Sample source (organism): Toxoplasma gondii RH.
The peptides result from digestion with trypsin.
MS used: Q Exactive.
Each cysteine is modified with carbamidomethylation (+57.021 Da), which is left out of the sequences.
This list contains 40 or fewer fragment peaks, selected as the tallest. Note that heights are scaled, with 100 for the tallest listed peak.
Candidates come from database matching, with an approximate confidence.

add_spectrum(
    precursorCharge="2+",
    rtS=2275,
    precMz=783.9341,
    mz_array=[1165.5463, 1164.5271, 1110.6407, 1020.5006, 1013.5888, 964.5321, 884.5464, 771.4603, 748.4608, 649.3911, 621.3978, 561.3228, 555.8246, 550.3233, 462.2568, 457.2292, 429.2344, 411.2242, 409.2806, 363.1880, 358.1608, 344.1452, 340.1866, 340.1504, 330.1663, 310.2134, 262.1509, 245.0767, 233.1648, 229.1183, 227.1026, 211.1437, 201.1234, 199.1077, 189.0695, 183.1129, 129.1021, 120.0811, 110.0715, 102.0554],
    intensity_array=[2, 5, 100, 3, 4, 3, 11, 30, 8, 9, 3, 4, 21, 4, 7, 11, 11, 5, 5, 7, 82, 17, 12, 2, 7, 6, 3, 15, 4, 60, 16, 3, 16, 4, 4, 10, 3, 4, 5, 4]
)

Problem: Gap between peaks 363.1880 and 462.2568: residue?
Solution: The residue matching the gap of 99.0688 is valine (V), residue mass 99.0684.

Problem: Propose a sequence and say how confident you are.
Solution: IDEVPELPLVVSEK
P(correct): 99%

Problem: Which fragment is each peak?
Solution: {"y10": 1110.6407, "b3": 358.1608, "b2": 229.1183, "y7": 771.4603, "y10(2+)": 555.8246, "int. DEV": 344.1452, "a2": 201.1234, "int. PE": 227.1026, "int. DE": 245.0767, "int. PEL": 340.1866, "y8": 884.5464, "a4": 429.2344, "b4": 457.2292, "int. PELPLV": 649.3911, "y4": 462.2568, "y3": 363.1880, "a3": 330.1663, "int. PLV": 310.2134, "int. PLVV": 409.2806, "y5": 561.3228, "int. PE-CO": 199.1077, "y9": 1013.5888, "imm(E)": 102.0554, "int. PELPL": 550.3233, "int. LP": 211.1437, "y1-H2O": 129.1021, "b3-H2O": 340.1504}

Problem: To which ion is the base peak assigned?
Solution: The identity of the m/z 1110.6407 peak is y10: the last 10 residues (PELPLVVSEK), charge 1+.

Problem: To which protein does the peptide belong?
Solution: Ribosomal protein RPL4 (TGVEG_309120, A0A125YJY9), residues 176 to 189 (other genes whose proteins hold it: 1).

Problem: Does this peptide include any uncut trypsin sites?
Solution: The peptide contains none.

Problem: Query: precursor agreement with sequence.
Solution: -1.0 ppm, based on a calculated m/z of 783.9349.